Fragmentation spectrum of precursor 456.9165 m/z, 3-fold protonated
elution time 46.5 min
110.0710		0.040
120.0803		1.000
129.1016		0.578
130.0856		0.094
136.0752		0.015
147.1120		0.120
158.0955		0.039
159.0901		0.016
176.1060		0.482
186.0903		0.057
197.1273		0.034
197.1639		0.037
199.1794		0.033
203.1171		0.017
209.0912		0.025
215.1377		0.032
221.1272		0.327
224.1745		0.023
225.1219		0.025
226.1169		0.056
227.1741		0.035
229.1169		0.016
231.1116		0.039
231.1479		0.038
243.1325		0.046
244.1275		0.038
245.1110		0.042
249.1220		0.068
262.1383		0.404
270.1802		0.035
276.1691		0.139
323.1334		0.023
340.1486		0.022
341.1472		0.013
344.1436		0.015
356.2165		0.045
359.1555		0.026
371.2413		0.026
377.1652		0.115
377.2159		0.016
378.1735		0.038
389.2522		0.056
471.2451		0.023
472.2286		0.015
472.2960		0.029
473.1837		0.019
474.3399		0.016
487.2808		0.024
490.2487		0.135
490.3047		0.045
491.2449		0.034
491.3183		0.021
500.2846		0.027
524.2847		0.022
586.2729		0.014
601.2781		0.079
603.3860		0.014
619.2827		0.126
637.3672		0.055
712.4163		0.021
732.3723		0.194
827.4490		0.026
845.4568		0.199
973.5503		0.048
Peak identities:
- 147.1120: y(1)
- 262.1383: y(2)
- 377.1652: y(3)
- 490.2487: y(4)
- 619.2827: y(5)
- 732.3723: y(6)
- 845.4568: y(7)
- 973.5503: y(8)
- 487.2808: y(8)²⁺
- 524.2847: b(4)
- 637.3672: b(5)
- 129.1016: y(1)-H2O
- 130.0856: y(1)-NH3
- 244.1275: y(2)-H2O
- 245.1110: y(2)-NH3
- 359.1555: y(3)-H2O
- 601.2781: y(5)-H2O
- 827.4490: y(7)-H2O
- 344.1436: LDD internal
- 356.2165: IIE internal
- 471.2451: IELD internal
- 473.1837: ELDD internal
- 110.0710: imm. H
Assignment: [Carbamyl]-SKHKIIELDDK (confident)
Modifications: carbamylation on the N-terminus
Chemical formula: C59H101N17O20
Monoisotopic mass: 1367.7409 Da
Matched intensity: 45%
Cleavages seen: 8 of 10
From protein: Gamma-butyrobetaine dioxygenase (BBOX1, O75936)
Organism: Homo sapiens

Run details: Source organism: Homo sapiens. Fragmentation type: HCD.